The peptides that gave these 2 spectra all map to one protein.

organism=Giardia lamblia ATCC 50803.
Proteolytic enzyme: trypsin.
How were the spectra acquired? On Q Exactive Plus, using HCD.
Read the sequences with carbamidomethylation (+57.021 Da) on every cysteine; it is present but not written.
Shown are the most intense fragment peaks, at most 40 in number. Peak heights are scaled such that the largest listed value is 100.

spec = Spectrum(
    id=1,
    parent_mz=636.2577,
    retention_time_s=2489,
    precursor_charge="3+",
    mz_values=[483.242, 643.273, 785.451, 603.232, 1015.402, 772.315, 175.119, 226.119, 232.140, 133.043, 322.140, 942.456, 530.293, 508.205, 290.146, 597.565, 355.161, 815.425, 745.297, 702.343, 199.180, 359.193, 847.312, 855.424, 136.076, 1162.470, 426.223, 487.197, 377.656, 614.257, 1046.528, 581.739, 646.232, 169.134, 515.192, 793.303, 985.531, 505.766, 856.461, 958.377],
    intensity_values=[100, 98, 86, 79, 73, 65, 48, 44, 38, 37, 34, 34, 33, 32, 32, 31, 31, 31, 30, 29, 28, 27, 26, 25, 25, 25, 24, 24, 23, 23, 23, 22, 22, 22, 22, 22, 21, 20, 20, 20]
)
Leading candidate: VPQECMFGGEECGGHGR (0.99)
Matched peaks: 133.043 imm(C(cam)), 169.134 a2, 175.119 y1, 226.119 PQ internal, 232.140 y2, 322.140 y6²⁺, 355.161 PQE internal, 377.656 y7-H2O²⁺, 426.223 y4, 483.242 y5, 508.205 y10²⁺, 515.192 PQEC internal, 581.739 y11²⁺, 603.232 y16³⁺, 614.257 b5, 643.273 y6, 646.232 PQECM internal, 745.297 b6, 772.315 y7, 793.303 PQECMF internal, 847.312 y15-NH3²⁺, 958.377 y9, 1015.402 y10, 1162.470 y11

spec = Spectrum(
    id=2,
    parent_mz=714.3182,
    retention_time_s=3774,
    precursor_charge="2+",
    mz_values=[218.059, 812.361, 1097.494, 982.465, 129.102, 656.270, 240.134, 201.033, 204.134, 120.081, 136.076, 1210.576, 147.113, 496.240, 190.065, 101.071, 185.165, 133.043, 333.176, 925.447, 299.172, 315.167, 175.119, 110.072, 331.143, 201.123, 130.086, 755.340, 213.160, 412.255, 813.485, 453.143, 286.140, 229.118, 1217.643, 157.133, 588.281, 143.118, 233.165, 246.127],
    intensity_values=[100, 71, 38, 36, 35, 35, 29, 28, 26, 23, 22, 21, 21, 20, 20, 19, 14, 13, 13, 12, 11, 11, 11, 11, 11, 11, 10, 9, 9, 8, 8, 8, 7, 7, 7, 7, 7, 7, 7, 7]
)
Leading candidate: GCLDGLGVCYEGK (0.99)
Matched peaks: 129.102 y1-H2O, 130.086 y1-NH3, 133.043 imm(C(cam)), 136.076 imm(Y), 147.113 y1, 190.065 a2, 201.123 LD-CO internal, 204.134 y2, 218.059 b2, 229.118 LD internal, 286.140 LDG internal, 315.167 y3-H2O, 331.143 b3, 333.176 y3, 453.143 CYE internal, 496.240 y4, 656.270 y5, 755.340 y6, 812.361 y7, 925.447 y8, 982.465 y9, 1097.494 y10, 1210.576 y11

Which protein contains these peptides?
High cysteine membrane protein Group 2 (GL50803_0024880, A8B2I7, Giardia intestinalis).

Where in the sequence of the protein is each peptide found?
VPQECMFGGEECGGHGR (17-33), GCLDGLGVCYEGK (328-340).

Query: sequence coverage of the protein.
3% (30 of 942 residues).